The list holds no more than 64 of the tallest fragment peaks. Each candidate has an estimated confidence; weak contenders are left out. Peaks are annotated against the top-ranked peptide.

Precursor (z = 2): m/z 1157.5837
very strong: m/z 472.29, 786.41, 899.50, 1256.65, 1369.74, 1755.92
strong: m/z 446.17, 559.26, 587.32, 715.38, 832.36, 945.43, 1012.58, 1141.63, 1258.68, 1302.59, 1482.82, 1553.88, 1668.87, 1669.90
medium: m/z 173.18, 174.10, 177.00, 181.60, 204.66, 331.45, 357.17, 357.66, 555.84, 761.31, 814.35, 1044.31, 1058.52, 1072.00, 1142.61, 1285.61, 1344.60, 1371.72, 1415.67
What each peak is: 446.17 [b4], 472.29 [y4], 559.26 [b5], 587.32 [y5], 715.38 [y6], 761.31 [b7], 786.41 [y7], 814.35 [b8-H2O], 832.36 [b8], 899.50 [y8], 945.43 [b9], 1012.58 [y9], 1058.52 [b10], 1141.63 [y10], 1256.65 [y11], 1302.59 [b12], 1369.74 [y12], 1415.67 [b13], 1482.82 [y13], 1668.87 [y15], 1755.92 [y16]
Leading candidate: MADQISDAILDEILAQDPISR
Confidence: high
Molecular formula: C98H164N26O36S; Theoretical neutral mass: 2313.1522 Da; Backbone bonds with an ion: 14 of 20; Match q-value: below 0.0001; From protein: S-adenosylmethionine synthase (metK, A0A0D8FST6); Measured neutral mass: 2313.153 Da; Residues the ladder does not order: M1-Q4, P18-R21

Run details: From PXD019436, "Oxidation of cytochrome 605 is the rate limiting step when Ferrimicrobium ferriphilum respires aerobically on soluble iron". The biological material was derived from Ferrimicrobium acidiphilum DSM 19497. Sample details: strain: DSM 19497; material: cells. The enzyme used for digestion was trypsin. MS instrument: Orbitrap Fusion | fragmentation: HCD.